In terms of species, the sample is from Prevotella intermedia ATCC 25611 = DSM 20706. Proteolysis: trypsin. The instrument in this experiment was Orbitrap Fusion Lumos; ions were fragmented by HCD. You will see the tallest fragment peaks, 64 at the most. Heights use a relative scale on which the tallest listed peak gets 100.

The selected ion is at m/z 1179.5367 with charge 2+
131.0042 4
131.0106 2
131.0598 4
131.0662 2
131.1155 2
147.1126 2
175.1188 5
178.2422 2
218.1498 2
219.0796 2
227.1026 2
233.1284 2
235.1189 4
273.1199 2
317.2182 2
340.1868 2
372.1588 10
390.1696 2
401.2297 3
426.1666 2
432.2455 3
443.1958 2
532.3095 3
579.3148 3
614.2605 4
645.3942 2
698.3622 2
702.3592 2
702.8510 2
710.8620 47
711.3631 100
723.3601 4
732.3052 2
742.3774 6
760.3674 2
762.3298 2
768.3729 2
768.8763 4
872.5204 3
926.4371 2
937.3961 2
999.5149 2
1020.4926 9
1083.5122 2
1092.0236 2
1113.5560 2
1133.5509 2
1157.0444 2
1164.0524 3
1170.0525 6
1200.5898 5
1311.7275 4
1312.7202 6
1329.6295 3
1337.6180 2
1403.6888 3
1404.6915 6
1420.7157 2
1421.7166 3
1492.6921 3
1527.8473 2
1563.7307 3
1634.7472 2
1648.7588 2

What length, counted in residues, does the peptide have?
Residues: 21.

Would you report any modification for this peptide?
Yes. On the peptide: oxidation on M3.

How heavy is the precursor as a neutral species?
Neutral mass = 2 × (m/z − 1.00728) = 2357.059 Da.

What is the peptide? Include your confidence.
EIM(ox)ANGYAYESNGSIYFDVAK
ID confidence: 99%

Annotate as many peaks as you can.
y1 = 147.1126 | y2 = 218.1498 | y3 = 317.2182 | b3-18 = 372.1588 | b3 = 390.1696 | y4 = 432.2455 | b4-18 = 443.1958 | y5 = 579.3148 | b6-18 = 614.2605 | y6 = 742.3774 | y9 = 999.5149 | y10 = 1113.5560 | y11 = 1200.5898 | y12 = 1329.6295 | y13 = 1492.6921 | y14 = 1563.7307
Further peaks fit a co-eluting peptide: ASNAPELFSKPNIDGGLIGGASLK [z=2] - b3 = 273.1199 | y6 = 532.3095 | y7 = 645.3942 | y10 = 872.5204 | y14 = 1311.7275